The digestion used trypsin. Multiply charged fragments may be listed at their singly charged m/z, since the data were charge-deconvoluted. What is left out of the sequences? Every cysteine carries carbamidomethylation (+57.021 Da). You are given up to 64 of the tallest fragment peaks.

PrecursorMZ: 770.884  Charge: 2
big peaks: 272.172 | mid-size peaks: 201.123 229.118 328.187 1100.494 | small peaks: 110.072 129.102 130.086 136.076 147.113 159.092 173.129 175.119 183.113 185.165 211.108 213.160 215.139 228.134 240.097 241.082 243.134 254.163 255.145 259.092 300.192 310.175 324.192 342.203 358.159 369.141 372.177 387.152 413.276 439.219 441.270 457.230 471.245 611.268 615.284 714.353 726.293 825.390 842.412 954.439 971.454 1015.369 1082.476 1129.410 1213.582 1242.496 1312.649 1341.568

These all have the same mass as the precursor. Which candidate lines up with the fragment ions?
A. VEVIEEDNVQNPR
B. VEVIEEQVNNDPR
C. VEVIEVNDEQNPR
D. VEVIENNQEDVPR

Option: B; peptide: VEVIEEQVNNDPR.

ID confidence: very strong
Fragment matches: 272.172 is y2, 229.118 is b2, 201.123 is a2, 328.187 is b3, 1100.494 is y9, 971.454 is y8, 175.119 is y1, 185.165 is int. VI-CO, 1213.582 is y10, 615.284 is y5, 842.412 is y7, 714.353 is y6, 213.160 is int. VI, 243.134 is int. IE, 300.192 is a3, 1082.476 is y9-H2O, 255.145 is y2-NH3, 342.203 is int. EVI, 1312.649 is y11, 310.175 is b3-H2O, 215.139 is int. IE-CO, 471.245 is int. EVIE, 369.141 is int. EEQ-H2O, 254.163 is y2-H2O, 372.177 is int. IEE, 228.134 is int. QV, 387.152 is int. EEQ, 825.390 is y7-NH3, 259.092 is int. EE, 441.270 is b4, 413.276 is a4, 211.108 is b2-H2O, 241.082 is int. EE-H2O, 324.192 is int. EVI-H2O